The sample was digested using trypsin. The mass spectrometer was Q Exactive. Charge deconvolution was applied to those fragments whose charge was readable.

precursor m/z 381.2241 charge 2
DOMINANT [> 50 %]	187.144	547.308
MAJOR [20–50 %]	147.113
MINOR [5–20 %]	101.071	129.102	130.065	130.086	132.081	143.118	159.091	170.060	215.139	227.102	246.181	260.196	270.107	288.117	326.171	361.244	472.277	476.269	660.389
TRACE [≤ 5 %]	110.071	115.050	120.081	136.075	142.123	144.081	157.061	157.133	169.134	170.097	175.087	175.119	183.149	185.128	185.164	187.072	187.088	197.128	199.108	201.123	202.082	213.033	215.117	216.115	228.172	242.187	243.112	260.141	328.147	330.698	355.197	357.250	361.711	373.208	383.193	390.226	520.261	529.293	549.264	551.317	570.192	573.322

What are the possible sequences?
TLADTLK [99%]

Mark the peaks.
a2 = 187.14 | y5 = 547.31 | y1 = 147.11 | y1-H2O = 129.10 | y1-NH3 = 130.09 | int ADT = 288.12 | y3 = 361.24 | int ADT-H2O = 270.11 | b2 = 215.14 | y6 = 660.39 | y2 = 260.20 | y4 = 476.27 | y5-H2O = 529.29 | b4-H2O = 383.19 | y2-H2O = 242.19 | int AD = 187.07 | int LA-CO = 157.13 | b2-H2O = 197.13 | int LA = 185.13 | y6++ = 330.70

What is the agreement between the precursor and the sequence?
Error +0.8 ppm vs. calculated m/z 381.2238.

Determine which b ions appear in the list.
b2.